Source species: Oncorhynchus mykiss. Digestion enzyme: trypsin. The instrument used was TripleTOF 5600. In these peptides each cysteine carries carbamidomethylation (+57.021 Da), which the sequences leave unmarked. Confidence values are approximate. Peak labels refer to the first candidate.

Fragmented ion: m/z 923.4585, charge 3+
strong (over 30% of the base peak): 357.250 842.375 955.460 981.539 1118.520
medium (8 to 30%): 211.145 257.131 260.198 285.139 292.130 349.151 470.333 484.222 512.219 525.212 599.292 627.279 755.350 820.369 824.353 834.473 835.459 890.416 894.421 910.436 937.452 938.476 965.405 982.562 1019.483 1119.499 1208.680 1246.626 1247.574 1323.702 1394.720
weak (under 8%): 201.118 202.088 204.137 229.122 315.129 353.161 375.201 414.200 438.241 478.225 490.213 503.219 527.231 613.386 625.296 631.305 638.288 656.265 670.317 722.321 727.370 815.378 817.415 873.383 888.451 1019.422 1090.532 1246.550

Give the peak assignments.
internal-IP = 211.145, b2 = 229.122, y2 = 260.198, internal-YQ = 292.130, internal-QAD = 315.129, internal-FSN = 349.151, y3 = 357.250, internal-NLF = 375.201, internal-ADNL = 414.200, y4 = 470.333, a5 = 599.292, b5 = 627.279, b6 = 755.350, y14-NH3^2+ = 817.415, b7-H2O = 824.353, y7 = 834.473, b7 = 842.375, b15^2+ = 894.421, b8-H2O = 937.452, b8 = 955.460, y8 = 981.539, a9 = 1090.532, b9 = 1118.520, y10 = 1208.680, y11 = 1323.702, y12 = 1394.720

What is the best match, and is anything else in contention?
- VENFHQSLYQQADNLFSNYIPLK (confidence 99%)

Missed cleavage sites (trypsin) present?
It has none.

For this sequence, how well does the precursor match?
m/z calculated: 923.4608. Resulting error: -2.5 ppm.

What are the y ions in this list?
y2, y3, y4, y7, y8, y10, y11 and y12.